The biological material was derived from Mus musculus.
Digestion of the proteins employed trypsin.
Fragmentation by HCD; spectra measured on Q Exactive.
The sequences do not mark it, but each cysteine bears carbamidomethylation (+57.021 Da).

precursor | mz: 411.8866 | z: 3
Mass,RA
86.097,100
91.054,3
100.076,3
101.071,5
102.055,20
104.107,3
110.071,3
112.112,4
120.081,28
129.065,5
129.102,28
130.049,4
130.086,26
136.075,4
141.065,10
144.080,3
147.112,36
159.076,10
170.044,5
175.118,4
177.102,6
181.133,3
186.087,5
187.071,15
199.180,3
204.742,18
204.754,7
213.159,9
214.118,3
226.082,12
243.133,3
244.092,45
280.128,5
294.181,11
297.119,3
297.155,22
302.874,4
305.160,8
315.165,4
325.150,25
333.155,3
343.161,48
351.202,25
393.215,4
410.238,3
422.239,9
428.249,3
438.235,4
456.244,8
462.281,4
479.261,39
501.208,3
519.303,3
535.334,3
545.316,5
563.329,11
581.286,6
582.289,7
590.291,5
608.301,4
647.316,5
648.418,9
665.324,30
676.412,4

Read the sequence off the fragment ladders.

From precursor m/z 411.8866 and charge 3+, the neutral mass comes to 1232.638 Da.

y fragments, read from the C-terminus, starting with one water and one proton (19.018):
y1 147.112: +128.094 = K
y2 294.181: +147.069 = F
y3 351.202: +57.021 = G
y4 422.239: +71.037 = A
y5 479.261: +57.022 = G
y6 608.301: +129.040 = E
y7 665.324: +57.023 = G
Taking the last y ion from MH+ leaves 568.32 = a stretch that the mass alone does not identify

Reading the b ions from the N-terminus, with a proton (1.007) as the start:
b2 244.092: +243.085 = perhaps D + Q, or E + N, or G + W (order unknown)
b3 343.161: +99.069 = V
b4 456.244: +113.083 = L/I

From b 456.244, y 665.324 and the neutral mass: 113.08 = L/I

The steps fix [243.085]VLLGEGAGFK, where a mass stands for residues that they leave open. Any L could be I.

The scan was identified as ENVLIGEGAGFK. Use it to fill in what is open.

EN weighs 243.086, for the gap of 243.085.
Its calculated mass is 1232.640 Da, and the precursor gives 1232.638.

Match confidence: 0.99
Peak labels: L/I immonium at 86.097 | int. GA-CO at 101.071 | a1 at 102.055 | F immonium at 120.081 | int. GA at 129.065 | y1-H2O at 129.102 | y1-NH3 at 130.086 | y1 at 147.112 | int. GE-CO at 159.076 | int. GAG at 186.087 | int. GE at 187.071 | int. VL at 213.159 | int. NV at 214.118 | b2-H2O at 226.082 | b2 at 244.092 | y2 at 294.181 | a3 at 315.165 | b3-H2O at 325.150 | int. GAGF at 333.155 | b3 at 343.161 | y3 at 351.202 | y4 at 422.239 | a4 at 428.249 | b4-H2O at 438.235 | b4 at 456.244 | y5 at 479.261 | y6-H2O at 590.291 | y6 at 608.301 | y7-H2O at 647.316 | y7 at 665.324